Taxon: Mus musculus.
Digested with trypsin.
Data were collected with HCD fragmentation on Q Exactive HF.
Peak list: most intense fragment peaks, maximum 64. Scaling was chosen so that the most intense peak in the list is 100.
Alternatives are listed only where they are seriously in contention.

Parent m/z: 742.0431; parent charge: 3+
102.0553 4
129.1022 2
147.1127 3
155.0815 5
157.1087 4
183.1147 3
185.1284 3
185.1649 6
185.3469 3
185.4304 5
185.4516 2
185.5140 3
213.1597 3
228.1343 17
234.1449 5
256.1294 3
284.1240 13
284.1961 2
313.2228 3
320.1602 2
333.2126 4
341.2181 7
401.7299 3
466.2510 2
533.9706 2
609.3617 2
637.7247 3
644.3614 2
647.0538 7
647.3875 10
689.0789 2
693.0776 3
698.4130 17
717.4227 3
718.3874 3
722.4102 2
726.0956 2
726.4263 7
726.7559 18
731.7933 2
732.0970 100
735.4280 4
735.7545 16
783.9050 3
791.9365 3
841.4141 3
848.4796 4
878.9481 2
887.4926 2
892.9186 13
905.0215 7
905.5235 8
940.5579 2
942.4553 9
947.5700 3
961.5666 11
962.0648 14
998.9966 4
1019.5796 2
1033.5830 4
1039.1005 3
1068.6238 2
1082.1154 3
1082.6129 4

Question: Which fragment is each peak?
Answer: {"b3": 228.1343, "y16^2": 892.9186, "y17^2": 942.4553, "b4": 341.2181, "y2": 234.1449, "y3": 333.2126, "y18^2": 998.9966, "y14^2": 783.9050, "y1": 147.1127, "y13^2": 718.3874, "y15^2": 841.4141, "a4": 313.2228, "y1-H2O": 129.1022, "y8": 887.4926, "y6": 644.3614}

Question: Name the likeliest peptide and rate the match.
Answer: GAVLVCDMSSNFLSRPVDVSK (high)

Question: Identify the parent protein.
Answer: Phosphoserine aminotransferase (Psat1, Q99K85), residues 170 to 190.

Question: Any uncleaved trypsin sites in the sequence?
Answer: None were missed.

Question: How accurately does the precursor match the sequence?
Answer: By calculation the m/z is 742.0415, which means an error of +2.1 ppm.